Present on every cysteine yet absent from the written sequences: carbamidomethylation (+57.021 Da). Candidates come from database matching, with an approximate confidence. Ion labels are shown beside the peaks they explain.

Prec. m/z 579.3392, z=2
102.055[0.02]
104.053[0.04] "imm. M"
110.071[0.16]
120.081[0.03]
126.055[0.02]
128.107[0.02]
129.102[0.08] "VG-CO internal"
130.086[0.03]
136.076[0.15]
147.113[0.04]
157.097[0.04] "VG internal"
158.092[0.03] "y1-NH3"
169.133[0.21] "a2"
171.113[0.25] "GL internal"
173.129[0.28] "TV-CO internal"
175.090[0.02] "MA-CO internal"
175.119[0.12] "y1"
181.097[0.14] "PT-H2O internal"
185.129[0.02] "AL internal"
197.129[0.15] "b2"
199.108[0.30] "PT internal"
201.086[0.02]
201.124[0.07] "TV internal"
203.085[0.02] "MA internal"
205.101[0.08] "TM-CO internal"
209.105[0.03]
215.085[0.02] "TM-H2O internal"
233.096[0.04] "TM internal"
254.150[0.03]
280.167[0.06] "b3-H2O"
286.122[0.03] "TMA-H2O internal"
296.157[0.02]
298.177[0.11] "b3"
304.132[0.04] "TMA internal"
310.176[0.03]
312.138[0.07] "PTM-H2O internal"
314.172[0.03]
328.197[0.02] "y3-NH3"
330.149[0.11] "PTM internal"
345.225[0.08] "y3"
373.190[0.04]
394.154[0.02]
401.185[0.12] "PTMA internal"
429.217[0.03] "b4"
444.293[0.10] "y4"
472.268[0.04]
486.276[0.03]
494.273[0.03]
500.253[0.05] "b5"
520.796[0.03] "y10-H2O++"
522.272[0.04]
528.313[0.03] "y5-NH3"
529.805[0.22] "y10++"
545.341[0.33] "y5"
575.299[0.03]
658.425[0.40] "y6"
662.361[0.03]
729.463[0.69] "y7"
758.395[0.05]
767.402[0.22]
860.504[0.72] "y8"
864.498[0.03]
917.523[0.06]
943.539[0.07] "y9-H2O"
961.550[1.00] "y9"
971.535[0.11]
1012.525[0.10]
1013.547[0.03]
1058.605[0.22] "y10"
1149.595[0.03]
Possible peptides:
1) VPTMALTVGLR (confidence 50%)
2) VPTMALTVGIR (confidence 50%)
These differ only by I and L, which have the same mass.

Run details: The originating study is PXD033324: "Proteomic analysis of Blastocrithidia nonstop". Proteomic analysis of the trypanosomatid Blastocrithidia nonstop (strain p57), which uses an unusual genetic code, was carried out to confirm that in-frame stop codons are translated. there are no comparison groups. The sample: organism: Blastocrithidia nonstop; strain: p57; material: cells; extract: tryptic peptides (FASP). Cleavage enzyme: trypsin. How were the spectra acquired? On LTQ Orbitrap Elite, using HCD.